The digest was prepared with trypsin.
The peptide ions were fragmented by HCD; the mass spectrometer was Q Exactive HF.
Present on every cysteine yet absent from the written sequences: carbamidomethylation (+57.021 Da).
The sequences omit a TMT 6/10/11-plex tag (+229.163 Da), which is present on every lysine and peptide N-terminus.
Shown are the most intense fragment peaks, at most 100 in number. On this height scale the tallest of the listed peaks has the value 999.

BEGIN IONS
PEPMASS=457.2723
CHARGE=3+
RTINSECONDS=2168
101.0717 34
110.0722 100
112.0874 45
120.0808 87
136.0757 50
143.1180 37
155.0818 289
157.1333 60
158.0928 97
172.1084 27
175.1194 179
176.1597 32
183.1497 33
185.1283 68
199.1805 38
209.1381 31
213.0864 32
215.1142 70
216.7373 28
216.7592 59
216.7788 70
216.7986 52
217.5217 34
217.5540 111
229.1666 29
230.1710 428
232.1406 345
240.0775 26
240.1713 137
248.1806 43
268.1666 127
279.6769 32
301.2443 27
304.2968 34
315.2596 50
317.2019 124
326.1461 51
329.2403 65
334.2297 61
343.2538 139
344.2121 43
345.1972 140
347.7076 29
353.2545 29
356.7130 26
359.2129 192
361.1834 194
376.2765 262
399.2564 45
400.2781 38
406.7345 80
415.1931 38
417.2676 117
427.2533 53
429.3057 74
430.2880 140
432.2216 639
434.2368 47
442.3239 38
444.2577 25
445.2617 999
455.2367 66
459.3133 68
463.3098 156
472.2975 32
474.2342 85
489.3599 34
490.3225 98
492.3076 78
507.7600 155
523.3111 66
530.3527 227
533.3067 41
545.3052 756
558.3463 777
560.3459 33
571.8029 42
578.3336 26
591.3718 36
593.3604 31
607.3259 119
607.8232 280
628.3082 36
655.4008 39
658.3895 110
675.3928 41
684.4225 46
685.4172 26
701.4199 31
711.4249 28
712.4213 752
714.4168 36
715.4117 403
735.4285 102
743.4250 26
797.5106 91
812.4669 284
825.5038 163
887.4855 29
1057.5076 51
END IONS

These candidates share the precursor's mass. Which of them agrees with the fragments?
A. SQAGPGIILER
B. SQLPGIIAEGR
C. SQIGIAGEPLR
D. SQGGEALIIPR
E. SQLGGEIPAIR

Answer: B
b and y ions matched: 3 for A, 15 for B, 6 for C, 3 for D and 6 for E.

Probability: 0.99
Labelled peaks:
101.0717 Imm-Q
112.0874 Imm-R-NH3
155.0818 int PG
157.1333 int IA-CO
158.0928 y1-NH3
175.1194 y1
185.1283 int IA
215.1142 y2-NH3
230.1710 intact tag
232.1406 y2
268.1666 int LPG
317.2019 b1
361.1834 y3
406.7345 y8++
415.1931 y4-NH3
417.2676 a2
427.2533 b2-H2O
432.2216 y4
445.2617 b2
530.3527 a3
545.3052 y5
558.3463 b3
655.4008 b4
658.3895 y6
684.4225 a5
712.4213 b5
715.4117 y7
797.5106 a6
812.4669 y8
825.5038 b6